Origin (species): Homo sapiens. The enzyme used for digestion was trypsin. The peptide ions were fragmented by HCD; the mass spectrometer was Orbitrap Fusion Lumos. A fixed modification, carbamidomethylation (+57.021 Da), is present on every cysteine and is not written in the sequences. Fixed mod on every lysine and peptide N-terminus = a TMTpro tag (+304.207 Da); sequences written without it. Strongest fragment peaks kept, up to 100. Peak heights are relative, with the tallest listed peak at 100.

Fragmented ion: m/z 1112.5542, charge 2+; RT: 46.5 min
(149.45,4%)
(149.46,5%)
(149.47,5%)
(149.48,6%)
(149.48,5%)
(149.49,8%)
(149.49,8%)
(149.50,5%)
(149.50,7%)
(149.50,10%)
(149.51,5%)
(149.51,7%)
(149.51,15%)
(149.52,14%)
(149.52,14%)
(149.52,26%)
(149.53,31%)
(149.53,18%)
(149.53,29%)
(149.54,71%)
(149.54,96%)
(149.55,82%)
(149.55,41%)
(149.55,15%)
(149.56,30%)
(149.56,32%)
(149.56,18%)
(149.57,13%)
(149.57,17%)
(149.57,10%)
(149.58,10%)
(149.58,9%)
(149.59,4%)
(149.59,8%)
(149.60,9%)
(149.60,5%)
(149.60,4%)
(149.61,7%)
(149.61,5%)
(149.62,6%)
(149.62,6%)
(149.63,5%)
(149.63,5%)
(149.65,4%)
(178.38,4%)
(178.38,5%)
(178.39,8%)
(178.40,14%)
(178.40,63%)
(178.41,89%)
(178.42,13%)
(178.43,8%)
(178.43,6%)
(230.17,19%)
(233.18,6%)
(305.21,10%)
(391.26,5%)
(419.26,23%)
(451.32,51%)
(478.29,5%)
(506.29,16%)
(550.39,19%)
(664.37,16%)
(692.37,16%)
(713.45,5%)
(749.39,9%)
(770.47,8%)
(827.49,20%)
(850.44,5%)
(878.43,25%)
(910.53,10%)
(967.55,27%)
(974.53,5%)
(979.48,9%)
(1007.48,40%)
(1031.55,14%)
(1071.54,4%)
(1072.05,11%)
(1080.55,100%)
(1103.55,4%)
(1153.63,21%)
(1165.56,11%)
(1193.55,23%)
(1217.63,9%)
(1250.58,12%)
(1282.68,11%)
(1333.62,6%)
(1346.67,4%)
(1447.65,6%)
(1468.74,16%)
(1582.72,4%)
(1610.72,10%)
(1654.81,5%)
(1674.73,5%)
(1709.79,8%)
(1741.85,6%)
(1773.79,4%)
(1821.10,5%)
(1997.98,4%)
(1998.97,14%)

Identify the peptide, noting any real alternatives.
NSWGEEWGM(ox)GGYVK (0.99)

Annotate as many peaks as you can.
mz,ion
305.21,whole tag
391.26,a1
419.26,b1
451.32,y1
478.29,a2
506.29,b2
550.39,y2
664.37,a3
692.37,b3
713.45,y3
749.39,b4
770.47,y4
827.49,y5
850.44,a5
878.43,b5
910.53,y6-64
967.55,y7-64
974.53,y6
979.48,a6
1007.48,b6
1031.55,y7
1080.55,precursor-64^2
1103.55,precursor-18^2
1153.63,y8-64
1165.56,a7
1193.55,b7
1217.63,y8
1250.58,b8
1282.68,y9-64
1333.62,b9-64
1346.67,y9
1447.65,b11-64
1468.74,y11-64
1610.72,b12-64
1654.81,y12-64
1674.73,b12
1709.79,b13-64
1741.85,y13-64
1773.79,b13

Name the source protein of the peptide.
Procathepsin L (CTSL, P07711), residues 300 to 313.

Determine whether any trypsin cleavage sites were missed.
It has none.

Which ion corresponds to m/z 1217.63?
The ion at m/z 1217.63 is y8, corresponding to the last 8 residues (WGMGGYVK), charge 1+.